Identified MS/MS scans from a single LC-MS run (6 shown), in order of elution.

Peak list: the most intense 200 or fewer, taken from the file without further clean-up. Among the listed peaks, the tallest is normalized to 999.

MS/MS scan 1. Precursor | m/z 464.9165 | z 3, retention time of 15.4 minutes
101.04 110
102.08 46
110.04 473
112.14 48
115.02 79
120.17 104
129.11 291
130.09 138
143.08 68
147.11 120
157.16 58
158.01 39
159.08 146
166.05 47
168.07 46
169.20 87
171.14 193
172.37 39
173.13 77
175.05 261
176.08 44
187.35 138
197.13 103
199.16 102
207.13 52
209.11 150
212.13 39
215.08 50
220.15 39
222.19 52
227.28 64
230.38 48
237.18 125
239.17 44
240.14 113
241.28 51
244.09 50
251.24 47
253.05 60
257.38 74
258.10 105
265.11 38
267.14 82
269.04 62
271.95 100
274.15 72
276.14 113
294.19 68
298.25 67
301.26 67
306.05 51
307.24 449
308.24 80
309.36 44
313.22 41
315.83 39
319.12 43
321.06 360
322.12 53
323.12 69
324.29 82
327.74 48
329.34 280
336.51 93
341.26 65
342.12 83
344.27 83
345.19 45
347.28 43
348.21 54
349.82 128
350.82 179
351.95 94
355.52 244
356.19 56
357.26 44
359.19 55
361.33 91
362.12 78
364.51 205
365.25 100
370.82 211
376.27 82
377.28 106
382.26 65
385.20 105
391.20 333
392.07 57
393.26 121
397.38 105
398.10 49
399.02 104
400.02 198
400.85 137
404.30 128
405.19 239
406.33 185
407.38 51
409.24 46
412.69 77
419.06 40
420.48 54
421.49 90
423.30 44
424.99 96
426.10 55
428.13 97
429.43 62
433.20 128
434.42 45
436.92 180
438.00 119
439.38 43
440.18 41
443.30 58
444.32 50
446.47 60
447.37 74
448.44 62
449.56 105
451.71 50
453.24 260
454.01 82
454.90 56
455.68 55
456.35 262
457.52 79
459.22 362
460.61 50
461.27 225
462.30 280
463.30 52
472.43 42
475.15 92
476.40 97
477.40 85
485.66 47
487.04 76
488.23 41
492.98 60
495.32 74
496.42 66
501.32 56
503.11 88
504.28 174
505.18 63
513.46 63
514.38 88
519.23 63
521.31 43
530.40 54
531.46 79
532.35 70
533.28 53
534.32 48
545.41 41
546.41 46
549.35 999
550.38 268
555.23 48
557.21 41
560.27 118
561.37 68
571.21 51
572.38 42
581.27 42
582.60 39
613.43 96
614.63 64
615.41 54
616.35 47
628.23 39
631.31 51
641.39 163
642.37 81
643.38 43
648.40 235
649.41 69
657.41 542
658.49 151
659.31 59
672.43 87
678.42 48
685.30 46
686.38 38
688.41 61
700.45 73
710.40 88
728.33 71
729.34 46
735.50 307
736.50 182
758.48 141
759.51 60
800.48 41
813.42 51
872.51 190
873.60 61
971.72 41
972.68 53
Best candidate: QGVHVHSVSTSVR
Estimated confidence: very strong
Chemical formula: C58H97N21O19
Calculated mass: 1391.7270 Da
Precursor error: +0.5 ppm
Explained intensity: 22%
Bond coverage: 7 of 12
Stretches of unproven order: Q1-V5, V12-R13
Peak assignments: y(5) (549.35), immonium H (110.04), p-H2O+++ (459.22), y(7) (735.50), y(4) (462.30), y(5) isotope (550.38), b(4)-NH3 (405.19), y(6) (648.40), y(8) (872.51), y(7) isotope (736.50), y(8)++ (436.92), b(5)-NH3 (504.28), b(11)++ (560.27), y(3) (361.33), y(3)-NH3 (344.27), b(3)-H2O (267.14), y(6) isotope (649.41), b(5)-NH3 isotope (505.18), y(8) isotope (873.60), y(4) isotope (463.30), b(5) (521.31)

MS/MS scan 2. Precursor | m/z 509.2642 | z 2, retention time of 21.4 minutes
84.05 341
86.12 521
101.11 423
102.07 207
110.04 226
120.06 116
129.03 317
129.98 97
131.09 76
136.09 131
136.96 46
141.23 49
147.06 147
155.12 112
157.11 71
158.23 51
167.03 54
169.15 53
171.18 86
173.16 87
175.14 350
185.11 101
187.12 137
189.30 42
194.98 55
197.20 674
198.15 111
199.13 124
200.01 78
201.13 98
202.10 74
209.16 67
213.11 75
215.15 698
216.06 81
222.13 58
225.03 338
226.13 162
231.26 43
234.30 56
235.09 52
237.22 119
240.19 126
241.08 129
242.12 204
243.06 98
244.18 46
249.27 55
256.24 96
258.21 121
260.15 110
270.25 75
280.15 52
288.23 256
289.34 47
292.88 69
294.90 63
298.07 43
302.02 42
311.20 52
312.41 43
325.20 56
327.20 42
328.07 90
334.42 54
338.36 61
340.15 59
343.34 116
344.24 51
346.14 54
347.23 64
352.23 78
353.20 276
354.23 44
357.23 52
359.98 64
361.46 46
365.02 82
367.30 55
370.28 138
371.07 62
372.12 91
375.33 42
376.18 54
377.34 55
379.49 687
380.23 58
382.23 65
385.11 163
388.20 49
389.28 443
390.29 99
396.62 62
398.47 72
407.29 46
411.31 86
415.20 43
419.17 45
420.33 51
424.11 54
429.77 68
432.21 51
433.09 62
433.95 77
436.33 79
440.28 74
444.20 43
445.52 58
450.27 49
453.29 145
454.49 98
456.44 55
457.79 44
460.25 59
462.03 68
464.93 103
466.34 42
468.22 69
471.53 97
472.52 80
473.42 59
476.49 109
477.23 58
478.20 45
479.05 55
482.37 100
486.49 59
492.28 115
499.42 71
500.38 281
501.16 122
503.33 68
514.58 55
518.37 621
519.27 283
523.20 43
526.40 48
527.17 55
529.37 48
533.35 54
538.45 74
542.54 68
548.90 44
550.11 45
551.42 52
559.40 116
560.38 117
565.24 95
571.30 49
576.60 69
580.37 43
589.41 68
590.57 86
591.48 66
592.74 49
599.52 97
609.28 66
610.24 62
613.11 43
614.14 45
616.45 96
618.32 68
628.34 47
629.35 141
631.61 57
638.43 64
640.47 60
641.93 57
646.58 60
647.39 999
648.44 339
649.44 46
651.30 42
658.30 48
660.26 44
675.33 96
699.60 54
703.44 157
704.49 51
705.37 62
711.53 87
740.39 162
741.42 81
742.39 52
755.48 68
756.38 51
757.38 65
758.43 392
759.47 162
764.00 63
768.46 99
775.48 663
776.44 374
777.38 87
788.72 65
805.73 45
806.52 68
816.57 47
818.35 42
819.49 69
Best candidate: ELQEETLR
Estimated confidence: very strong
Chemical formula: C42H72N12O17
Calculated mass: 1016.5138 Da
Precursor error: +0.0 ppm
Explained intensity: 27%
Bond coverage: 6 of 7
Stretches of unproven order: E1-L2
Peak assignments: y(5) (647.39), a(2) (215.15), y(6) (775.48), y(4) (518.37), immonium L/I (86.12), y(3) (389.28), y(6) isotope (776.44), y(1) (175.14), y(5) isotope (648.44), y(4) isotope (519.27), b(3)-H2O (353.20), y(2) (288.23), b(5) (629.35), a(3) (343.34), y(3) isotope (390.29)

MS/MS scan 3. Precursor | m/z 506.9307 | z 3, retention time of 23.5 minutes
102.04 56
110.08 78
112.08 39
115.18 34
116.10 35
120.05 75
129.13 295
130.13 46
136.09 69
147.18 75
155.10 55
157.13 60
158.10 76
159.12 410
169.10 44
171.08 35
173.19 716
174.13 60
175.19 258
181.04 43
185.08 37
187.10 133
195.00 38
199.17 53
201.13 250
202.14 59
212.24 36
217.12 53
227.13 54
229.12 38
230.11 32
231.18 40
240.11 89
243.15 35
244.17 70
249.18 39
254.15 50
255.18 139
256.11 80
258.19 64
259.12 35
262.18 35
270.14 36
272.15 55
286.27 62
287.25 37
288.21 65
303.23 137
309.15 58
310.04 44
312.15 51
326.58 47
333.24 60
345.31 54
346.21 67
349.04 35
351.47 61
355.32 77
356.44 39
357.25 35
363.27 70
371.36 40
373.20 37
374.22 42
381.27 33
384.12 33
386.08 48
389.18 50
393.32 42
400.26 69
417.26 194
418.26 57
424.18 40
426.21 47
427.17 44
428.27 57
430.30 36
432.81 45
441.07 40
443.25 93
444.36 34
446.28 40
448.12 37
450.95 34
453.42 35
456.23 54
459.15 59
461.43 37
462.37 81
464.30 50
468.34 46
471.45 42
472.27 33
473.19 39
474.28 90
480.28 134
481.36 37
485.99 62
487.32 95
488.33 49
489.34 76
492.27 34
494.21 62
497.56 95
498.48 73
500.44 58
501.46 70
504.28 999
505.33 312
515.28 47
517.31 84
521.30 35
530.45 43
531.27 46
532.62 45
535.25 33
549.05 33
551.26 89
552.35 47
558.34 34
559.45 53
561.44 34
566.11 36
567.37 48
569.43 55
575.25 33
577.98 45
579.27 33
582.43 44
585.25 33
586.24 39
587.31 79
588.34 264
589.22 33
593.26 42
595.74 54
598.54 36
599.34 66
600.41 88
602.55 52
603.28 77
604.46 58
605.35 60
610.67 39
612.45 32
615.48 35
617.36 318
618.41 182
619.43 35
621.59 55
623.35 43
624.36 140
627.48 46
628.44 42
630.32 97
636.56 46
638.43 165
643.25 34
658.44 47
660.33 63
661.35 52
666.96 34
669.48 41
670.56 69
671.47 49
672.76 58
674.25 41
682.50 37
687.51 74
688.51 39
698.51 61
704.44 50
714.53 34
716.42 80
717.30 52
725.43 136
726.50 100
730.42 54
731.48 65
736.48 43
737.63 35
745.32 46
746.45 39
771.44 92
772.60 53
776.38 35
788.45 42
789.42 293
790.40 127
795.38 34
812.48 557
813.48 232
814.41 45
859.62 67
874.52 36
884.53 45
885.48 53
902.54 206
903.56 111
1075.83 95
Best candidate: SVEKSEELLSNGAR
Estimated confidence: very strong
Chemical formula: C62H107N19O25
Calculated mass: 1517.7686 Da
Precursor error: +1.1 ppm
Explained intensity: 25%
Bond coverage: 9 of 13
Stretches of unproven order: E3-E6, G12-A13
Peak assignments: y(5) (504.28), a(2) (159.12), y(6) (617.36), y(5) isotope (505.33), b(7) (789.42), y(1) (175.19), b(8) (902.54), y(4) (417.26), y(3) (303.23), b(2) (187.10), b(7) isotope (790.40), b(8) isotope (903.56), y(5)-NH3 (487.32), b(7)-H2O (771.44), y(13)++ (716.42), b(6) (660.33), y(4) isotope (418.26), y(7) (730.42), b(7)-H2O isotope (772.60)

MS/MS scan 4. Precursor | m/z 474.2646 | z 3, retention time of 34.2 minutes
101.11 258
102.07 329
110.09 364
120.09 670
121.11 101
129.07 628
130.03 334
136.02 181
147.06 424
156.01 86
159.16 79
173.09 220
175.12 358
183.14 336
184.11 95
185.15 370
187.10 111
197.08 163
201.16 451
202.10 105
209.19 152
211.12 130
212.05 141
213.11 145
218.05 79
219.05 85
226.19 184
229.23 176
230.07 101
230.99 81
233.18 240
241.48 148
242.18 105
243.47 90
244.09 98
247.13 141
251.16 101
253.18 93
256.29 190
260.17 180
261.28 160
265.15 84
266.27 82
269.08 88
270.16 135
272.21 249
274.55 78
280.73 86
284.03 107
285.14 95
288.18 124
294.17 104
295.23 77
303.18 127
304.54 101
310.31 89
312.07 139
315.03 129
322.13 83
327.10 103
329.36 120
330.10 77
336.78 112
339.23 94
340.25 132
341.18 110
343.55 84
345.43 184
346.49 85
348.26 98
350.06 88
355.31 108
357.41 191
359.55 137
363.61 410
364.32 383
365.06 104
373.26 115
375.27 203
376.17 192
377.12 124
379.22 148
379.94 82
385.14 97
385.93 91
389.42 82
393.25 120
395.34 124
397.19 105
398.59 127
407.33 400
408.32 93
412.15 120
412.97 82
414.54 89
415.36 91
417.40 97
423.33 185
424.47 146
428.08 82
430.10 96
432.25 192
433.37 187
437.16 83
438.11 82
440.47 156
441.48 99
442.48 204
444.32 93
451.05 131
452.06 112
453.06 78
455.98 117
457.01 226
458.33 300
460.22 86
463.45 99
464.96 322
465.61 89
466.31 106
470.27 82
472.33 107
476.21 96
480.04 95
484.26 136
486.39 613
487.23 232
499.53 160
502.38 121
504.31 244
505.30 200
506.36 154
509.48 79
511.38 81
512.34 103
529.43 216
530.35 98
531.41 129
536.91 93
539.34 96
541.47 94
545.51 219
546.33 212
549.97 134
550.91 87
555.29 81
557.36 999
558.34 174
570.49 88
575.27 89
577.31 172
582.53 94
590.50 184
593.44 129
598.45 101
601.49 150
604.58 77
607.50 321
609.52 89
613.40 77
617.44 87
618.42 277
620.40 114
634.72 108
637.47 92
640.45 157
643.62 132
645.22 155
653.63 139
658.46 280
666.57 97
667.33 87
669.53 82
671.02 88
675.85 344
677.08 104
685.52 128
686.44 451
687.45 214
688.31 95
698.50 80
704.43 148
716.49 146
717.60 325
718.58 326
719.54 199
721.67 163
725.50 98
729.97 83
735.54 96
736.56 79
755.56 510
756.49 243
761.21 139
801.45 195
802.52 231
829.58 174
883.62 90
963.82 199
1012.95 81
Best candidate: LRSEAEQTVFLK
Estimated confidence: very strong
Chemical formula: C63H105N17O20
Calculated mass: 1419.7722 Da
Precursor error: -0.1 ppm
Explained intensity: 18%
Bond coverage: 8 of 11
Stretches of unproven order: L1-E4
Peak assignments: b(5) (557.36), immonium F (120.09), y(1)-H2O (129.07), b(4) (486.39), b(6) (686.44), y(1) (147.06), y(3) (407.33), y(5) (607.50), b(8)++ or a(4) (458.33), b(4) isotope (487.23), b(6) isotope (687.45), y(2) (260.17), b(5) isotope (558.34), y(4) (506.36), y(6) (735.54), y(3) isotope (408.32)

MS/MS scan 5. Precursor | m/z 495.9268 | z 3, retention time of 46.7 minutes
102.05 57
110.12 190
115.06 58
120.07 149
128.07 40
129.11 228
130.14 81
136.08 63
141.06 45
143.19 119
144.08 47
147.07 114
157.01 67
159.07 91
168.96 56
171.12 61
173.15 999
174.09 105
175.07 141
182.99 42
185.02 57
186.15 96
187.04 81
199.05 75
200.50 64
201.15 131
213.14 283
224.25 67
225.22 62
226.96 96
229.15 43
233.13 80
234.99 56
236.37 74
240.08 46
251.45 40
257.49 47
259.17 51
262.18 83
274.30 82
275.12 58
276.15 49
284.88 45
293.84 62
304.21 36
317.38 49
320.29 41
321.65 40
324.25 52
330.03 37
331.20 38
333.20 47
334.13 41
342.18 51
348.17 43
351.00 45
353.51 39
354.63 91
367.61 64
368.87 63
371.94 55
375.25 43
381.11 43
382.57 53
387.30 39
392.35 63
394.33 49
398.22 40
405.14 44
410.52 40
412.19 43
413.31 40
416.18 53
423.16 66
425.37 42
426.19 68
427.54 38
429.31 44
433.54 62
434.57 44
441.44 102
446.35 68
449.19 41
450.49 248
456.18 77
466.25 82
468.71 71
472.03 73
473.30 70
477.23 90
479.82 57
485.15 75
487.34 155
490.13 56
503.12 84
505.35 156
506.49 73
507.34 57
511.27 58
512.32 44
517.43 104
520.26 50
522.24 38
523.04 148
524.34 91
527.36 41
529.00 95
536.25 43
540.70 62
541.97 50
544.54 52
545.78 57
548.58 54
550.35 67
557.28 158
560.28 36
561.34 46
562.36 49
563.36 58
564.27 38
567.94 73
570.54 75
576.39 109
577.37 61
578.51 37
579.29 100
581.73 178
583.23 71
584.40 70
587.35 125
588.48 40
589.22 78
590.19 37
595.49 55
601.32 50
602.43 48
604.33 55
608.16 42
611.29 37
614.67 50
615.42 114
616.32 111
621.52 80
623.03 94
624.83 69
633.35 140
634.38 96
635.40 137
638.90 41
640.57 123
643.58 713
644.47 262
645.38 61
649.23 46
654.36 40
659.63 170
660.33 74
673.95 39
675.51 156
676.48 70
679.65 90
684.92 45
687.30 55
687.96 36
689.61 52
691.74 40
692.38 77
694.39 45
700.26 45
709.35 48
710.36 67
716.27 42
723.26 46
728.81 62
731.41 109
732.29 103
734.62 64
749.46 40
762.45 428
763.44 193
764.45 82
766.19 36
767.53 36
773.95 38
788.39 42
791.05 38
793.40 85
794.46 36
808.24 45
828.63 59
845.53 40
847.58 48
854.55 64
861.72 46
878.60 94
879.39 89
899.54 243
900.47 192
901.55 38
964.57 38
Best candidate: SLGDTLHSVATAGTR
Estimated confidence: very strong
Chemical formula: C61H104N20O23
Calculated mass: 1484.7583 Da
Precursor error: +0.2 ppm
Explained intensity: 27%
Bond coverage: 9 of 14
Stretches of unproven order: S1-L2, G3-D4, T5-L6, T11-A12, G13-T14
Peak assignments: a(2) (173.15), y(13)++ (643.58), y(8) (762.45), y(9)++ (450.49), y(9) (899.54), y(8) isotope (763.44), immonium H (110.12), y(11)++ (557.28), y(5) (505.35), y(7) (675.51), y(5)-H2O (487.34), y(1) (175.07), b(2) (201.15), b(6) (587.35), y(6) (576.39), b(8)-H2O (793.40), y(7) isotope (676.48), y(3) (333.20), b(6) isotope (588.48), b(8)-H2O isotope (794.46)

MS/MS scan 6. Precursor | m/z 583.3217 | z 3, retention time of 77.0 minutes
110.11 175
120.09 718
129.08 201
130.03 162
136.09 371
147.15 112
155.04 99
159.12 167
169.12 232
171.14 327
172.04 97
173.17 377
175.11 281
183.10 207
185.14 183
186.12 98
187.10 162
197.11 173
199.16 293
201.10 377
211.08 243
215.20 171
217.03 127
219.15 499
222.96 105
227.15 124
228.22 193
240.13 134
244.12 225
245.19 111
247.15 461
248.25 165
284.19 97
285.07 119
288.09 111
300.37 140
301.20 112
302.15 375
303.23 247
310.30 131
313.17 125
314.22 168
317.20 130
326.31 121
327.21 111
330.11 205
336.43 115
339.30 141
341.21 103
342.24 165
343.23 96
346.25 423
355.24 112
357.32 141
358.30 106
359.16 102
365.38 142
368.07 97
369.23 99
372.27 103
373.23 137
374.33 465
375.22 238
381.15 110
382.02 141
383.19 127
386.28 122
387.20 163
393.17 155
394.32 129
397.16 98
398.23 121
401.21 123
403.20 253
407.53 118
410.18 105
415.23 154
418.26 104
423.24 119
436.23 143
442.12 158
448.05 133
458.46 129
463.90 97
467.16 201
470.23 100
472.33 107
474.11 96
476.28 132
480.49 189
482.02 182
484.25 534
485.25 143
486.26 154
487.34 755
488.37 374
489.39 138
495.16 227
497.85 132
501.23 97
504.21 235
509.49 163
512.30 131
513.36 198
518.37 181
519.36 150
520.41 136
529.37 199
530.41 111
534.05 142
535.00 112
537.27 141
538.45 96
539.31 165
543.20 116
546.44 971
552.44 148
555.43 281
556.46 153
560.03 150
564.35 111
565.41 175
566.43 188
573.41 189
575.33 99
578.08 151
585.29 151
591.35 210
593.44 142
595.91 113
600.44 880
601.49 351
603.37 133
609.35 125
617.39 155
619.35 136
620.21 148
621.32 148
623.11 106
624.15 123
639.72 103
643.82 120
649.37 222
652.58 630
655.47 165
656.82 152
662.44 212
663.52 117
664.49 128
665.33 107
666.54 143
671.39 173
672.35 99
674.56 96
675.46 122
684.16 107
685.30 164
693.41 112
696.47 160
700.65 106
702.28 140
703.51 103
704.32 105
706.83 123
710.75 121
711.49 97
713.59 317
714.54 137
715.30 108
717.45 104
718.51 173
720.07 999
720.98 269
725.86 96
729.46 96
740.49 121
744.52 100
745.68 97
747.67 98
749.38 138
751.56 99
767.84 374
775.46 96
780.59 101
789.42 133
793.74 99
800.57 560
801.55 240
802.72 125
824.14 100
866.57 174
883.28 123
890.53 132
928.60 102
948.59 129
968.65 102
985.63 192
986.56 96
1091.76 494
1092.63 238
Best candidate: FVVVSAC(cam)GQSLLLAQR
Estimated confidence: very strong
Chemical formula: C77H130N22O22S
Calculated mass: 1746.9451 Da
Precursor error: -1.0 ppm
Explained intensity: 21%
Bond coverage: 13 of 15
Stretches of unproven order: F1-V2, S5-A6
Peak assignments: y(5) (600.44), y(4) (487.34), immonium F (120.09), y(12)++ (652.58), y(7) (800.57), a(2) (219.15), y(3) (374.33), b(2) (247.15), b(3) (346.25), y(5) isotope (601.49), y(6) (713.59), y(1) (175.11), y(2) (303.23), y(7) isotope (801.55), y(9) (985.63), y(10)++ (573.41), y(6) isotope (714.54), b(6) (603.37), b(9) (948.59), y(8) (928.60), y(14)++ (751.56), y(9) isotope (986.56)

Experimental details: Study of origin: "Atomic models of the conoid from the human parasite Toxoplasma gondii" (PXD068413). This sample is of Toxoplasma gondii origin. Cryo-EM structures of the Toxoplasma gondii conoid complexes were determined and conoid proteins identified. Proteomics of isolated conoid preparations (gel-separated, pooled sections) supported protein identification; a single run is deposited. Digestion protease: trypsin. Note that the instrument was Orbitrap Eclipse. Fragment m/z values are accurate only to about 0.5.